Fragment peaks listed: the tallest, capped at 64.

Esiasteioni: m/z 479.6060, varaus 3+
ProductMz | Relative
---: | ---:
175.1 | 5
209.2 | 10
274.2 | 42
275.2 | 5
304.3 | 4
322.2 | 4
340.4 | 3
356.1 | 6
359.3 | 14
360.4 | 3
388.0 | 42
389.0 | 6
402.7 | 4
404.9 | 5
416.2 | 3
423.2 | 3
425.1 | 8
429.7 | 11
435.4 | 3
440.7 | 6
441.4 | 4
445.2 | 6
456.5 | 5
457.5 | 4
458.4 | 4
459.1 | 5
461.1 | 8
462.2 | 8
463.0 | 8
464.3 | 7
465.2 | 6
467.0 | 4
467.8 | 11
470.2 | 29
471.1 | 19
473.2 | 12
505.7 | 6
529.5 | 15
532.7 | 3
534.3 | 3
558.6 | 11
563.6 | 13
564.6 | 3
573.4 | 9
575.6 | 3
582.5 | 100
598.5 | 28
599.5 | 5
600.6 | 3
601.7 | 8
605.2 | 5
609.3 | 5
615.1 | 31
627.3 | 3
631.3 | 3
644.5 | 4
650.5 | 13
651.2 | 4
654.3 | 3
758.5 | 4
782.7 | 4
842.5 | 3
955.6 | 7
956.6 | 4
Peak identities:
175.1 → y1 +R
274.2 → y2 +V
558.6 → y10++
615.1 → y11++ +I
650.5 → y12++ +A
209.2 → b2 +HA
322.2 → b3 +I
609.3 → b6 +STV
582.5 → b11++
573.4 → b11-H2O++
Match: HAISTVVPSRDVR, 98%
Chemical formula: C61H105N21O19; Precursor error: +4.6 ppm; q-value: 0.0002; Neutral mass: 1435.796 Da

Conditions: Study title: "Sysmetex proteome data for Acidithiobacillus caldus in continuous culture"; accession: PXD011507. The sample comes from Acidithiobacillus caldus. Sample conditions: strain: DSM 8584; genome: GCF_000175575.2; setting: axenic continuous culture, 38 °C; medium: Mackintosh basal salt medium with 5 mM potassium tetrathionate, pH 2.0. Digest: trypsin. MS2 spectra: CID, acquired on LTQ Orbitrap Elite. The fragment scans are low resolution (about ±0.5 m/z).